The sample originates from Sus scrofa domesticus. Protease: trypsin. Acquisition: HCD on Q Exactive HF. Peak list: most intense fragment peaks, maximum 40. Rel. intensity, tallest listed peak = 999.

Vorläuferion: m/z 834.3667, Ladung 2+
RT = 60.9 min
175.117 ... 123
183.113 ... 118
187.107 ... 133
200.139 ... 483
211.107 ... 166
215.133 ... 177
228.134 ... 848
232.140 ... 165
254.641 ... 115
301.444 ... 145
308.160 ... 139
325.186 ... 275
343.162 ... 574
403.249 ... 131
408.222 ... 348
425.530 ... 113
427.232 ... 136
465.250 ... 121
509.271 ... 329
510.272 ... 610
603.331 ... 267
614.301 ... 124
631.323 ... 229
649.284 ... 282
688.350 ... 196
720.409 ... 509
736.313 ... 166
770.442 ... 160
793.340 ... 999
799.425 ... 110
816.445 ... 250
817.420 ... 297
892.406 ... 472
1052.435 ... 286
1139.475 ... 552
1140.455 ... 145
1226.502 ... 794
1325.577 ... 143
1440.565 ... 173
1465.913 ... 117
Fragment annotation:
y1	175.117
VS internal	187.107
a2	200.139
b2-NH3	211.107
b2	228.134
y2	232.140
b3	343.162
y7	649.284
y8	736.313
y9	793.340
y10	892.406
y11	1052.435
y12	1139.475
y13	1226.502
y14	1325.577
Best match: NLDVSSC[+57.0215]VGSGGSSEGR (0.99)
Modifications: carbamidomethylation on C7 | Formula: C63H106N22O29S | Calculated mass: 1666.7217 Da | Bonds covered: 11 of 16 | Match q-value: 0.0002 | Precursor neutral mass: 1666.719 Da